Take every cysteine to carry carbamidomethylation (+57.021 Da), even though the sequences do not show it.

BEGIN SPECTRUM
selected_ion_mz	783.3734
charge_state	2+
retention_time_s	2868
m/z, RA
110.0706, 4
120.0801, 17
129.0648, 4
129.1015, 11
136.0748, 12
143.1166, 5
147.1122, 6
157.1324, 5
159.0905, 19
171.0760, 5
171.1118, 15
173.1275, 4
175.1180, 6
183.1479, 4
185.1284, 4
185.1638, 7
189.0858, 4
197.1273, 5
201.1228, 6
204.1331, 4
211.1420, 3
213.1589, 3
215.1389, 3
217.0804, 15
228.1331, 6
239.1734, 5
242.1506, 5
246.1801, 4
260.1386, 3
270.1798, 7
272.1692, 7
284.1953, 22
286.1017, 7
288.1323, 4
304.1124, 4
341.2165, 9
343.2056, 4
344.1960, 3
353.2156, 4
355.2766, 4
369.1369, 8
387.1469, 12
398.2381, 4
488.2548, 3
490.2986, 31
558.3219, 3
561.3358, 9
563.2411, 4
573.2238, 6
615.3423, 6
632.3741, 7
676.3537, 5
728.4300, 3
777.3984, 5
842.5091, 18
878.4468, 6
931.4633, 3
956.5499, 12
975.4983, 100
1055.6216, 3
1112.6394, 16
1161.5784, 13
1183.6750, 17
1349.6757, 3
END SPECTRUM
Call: TN[Deamidated]STWPTTWFAPR (confidence 0.98)
Calculated mass: 1564.7310 Da
Cleavages seen: 10 of 12
Observed mass: 1564.732 Da
Residues whose order the peaks leave open: T1-N2, W9-F10
Fragment ions: {"175.12": "y(1) +R", "272.17": "y(2) +P", "343.21": "y(3) +A", "676.35": "y(5) +WF", "777.40": "y(6) +T", "878.45": "y(7) +T", "975.50": "y(8) +P", "488.25": "y(8)^2+", "1161.58": "y(9) +W", "217.08": "b(2) +TN[Deamidated]", "304.11": "b(3) +S", "286.10": "b(3)-18", "387.15": "b(4)-18", "573.22": "b(5)-18", "189.09": "a(2)", "260.14": "internal TW-28", "288.13": "internal TW", "120.08": "F immonium", "159.09": "W immonium"}

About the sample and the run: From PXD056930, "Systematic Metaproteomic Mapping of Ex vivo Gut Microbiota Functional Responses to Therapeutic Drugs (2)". Recorded for this sample: organism: human gut metagenome; material: feces (ex vivo cultured gut microbiota). Digestion of the proteins employed trypsin. Which instrument and fragmentation? Orbitrap Exploris 480 and HCD.